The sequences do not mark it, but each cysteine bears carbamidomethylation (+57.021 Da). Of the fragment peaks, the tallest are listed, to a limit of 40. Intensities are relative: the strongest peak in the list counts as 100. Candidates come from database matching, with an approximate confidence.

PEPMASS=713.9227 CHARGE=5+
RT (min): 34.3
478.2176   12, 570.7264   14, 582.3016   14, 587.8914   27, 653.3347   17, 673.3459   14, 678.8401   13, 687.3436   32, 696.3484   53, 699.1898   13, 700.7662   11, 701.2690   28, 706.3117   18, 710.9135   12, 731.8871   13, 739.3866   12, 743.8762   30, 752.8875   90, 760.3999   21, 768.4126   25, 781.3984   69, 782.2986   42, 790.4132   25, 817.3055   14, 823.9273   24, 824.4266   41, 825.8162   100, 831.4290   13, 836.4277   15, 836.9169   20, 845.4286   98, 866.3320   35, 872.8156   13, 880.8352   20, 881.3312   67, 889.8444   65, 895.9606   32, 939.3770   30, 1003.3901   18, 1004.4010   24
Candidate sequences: {"ENAHDK[Carbamyl]IRPISSIGQVQSYMEHYCNSSTDR": "35%"}
Ion assignments: y(4) at 478.22, b(12)-H2O^2+ at 687.34, b(12)^2+ at 696.35, b(13)-H2O^2+ at 743.88, b(13)^2+ at 752.89, b(14)^2+ at 781.40, b(15)-H2O^2+ at 836.43, b(15)-NH3^2+ at 836.92, b(15)^2+ at 845.43, y(14)-NH3^2+ at 880.84

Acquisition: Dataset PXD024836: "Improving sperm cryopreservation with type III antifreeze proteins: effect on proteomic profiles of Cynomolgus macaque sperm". Conditions of this sample: organism: Macaca fascicularis; material: sperm. enzyme=trypsin. The mass spectrometer was timsTOF Pro.